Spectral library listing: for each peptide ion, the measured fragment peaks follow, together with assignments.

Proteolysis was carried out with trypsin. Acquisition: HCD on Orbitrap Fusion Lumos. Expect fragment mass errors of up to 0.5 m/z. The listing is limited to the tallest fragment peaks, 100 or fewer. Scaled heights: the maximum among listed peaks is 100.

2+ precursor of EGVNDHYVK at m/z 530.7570
171.08 12
175.07 3
185.15 3
187.11 12 b2
215.14 4
230.19 4
240.06 8
242.13 9
243.08 3
244.22 5
246.19 11 y2
248.09 3
268.13 3 b3-H2O
271.13 4
286.20 3 b3
301.23 5
303.23 3
313.24 6
337.18 3
342.15 3
345.24 3
356.17 3
357.23 3
359.11 3
367.15 3
371.17 3
382.18 4 b4-H2O
384.31 5
385.27 9
388.43 11 y6²⁺
400.23 5 b4
402.10 3
409.29 10 y3
410.39 5
416.35 5
419.32 3
429.48 3
436.78 3
437.86 9 y7²⁺
443.37 3
452.40 3
457.54 4
466.30 14 y8²⁺
485.22 3
487.32 3
495.25 5
496.29 3
497.25 5 b5-H2O
498.45 5
499.35 4
501.27 3
502.37 6
503.60 3
504.21 4
512.43 19
513.36 37
514.28 4
515.24 3
522.00 100 p-H2O²⁺
522.89 11
546.33 14 y4
547.42 4 y4 M+1
606.35 7
629.38 6
634.29 12 b6-H2O
635.30 5
649.27 10
650.28 3
652.30 4 b6
657.36 3
661.33 10 y5
662.34 6
720.40 23
721.37 8
758.32 3
769.43 9
775.42 28 y6
776.49 13 y6 M+1
779.48 3
780.26 3
786.51 5
787.54 5
797.36 16 b7-H2O
798.38 11
801.45 4
815.41 6 b7
816.38 4
819.53 8
820.60 5
874.43 6 y7
875.43 5
886.75 3
890.53 10
891.54 13
896.51 10 b8-H2O
897.44 7
914.52 6
915.57 4
931.52 7 y8
932.54 4 y8 M+1
Probability: 99%

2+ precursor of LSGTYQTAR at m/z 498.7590
155.14 6
173.15 39 a2
174.12 4
175.09 7 y1
183.14 5 b2-H2O
186.05 4
187.15 6
200.21 8
201.16 16 b2
205.16 3
230.18 3 a3
240.11 5 b3-H2O
244.14 3
246.15 5 y2
258.16 4 b3
261.17 10
262.12 4
270.14 6
287.15 4
288.12 4
292.15 4
294.16 5
301.19 4
302.26 8
303.26 5
304.21 3
310.21 4
313.24 3
319.70 5
325.18 3
330.19 5
342.17 5
343.19 4
347.31 13 y3
359.26 6 b4
360.14 5
361.34 5
370.31 6
376.30 16
377.21 10
382.31 5
389.94 9 y7-H2O²⁺
391.22 14
406.23 4
425.23 5
433.47 10 y8-H2O²⁺
434.26 5
440.46 4
441.38 3
445.46 4
446.34 5
457.38 4
458.30 5 y4-NH3
470.24 3
475.37 29 y4
476.34 15
477.20 4
480.42 5
481.28 7
482.18 4
484.22 7
484.94 6
489.42 8
490.43 7
520.02 7
521.19 4
522.23 4 b5
544.95 3
590.31 12
591.35 14
592.40 3
637.63 4
638.40 40 y5
639.31 11 y5 M+1
640.26 4
646.50 4
677.26 6
679.27 3
693.34 4
694.42 4
737.39 4
739.43 15 y6
740.36 5 y6 M+1
776.41 3
778.43 9 y7-H2O
779.40 4
780.34 4
781.36 5
796.49 94 y7
797.42 44 y7 M+1
798.16 4
813.39 4
833.42 4
865.47 16 y8-H2O
866.40 10 y8-H2O M+1
883.49 100 y8
884.49 57 y8 M+1
885.59 4
893.45 9
894.46 5
Probability: 99%